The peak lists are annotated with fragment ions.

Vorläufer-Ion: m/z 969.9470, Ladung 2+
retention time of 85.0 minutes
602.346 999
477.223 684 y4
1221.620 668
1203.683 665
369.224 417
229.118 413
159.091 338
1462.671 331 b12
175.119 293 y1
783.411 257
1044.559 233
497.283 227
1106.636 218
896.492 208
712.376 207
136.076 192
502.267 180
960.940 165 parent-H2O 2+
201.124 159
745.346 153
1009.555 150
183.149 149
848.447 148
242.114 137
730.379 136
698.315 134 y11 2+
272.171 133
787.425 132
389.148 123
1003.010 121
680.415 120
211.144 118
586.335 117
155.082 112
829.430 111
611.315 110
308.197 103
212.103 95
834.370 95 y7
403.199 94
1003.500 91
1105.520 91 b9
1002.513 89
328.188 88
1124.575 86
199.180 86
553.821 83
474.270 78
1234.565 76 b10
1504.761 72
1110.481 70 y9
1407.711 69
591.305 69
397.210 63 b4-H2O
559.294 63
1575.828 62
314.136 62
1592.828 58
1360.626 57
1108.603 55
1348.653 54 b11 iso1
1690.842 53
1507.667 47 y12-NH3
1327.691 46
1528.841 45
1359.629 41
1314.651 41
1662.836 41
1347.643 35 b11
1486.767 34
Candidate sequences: {"(ac)-SATIEREFEELDAQCR": 0.90}
Elemental formula: C80H127N23O31S; Matched intensity: 19%; Bonds covered: 7 of 15; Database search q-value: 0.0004; From protein: Tyrosine-protein phosphatase non-receptor type 2 (Ptpn2, Q06180); Species: Mus musculus

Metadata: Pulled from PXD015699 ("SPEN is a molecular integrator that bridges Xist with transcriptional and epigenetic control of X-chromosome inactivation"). This one is from Mus musculus. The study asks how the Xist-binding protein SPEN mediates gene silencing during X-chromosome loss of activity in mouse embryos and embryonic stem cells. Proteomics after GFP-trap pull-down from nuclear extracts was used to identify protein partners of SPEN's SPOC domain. Recorded for this sample: material: nuclear extract; extract: GFP-trap immunoprecipitate. Protease: trypsin. Spectra were acquired by HCD fragmentation; the instrument was Q Exactive HF-X.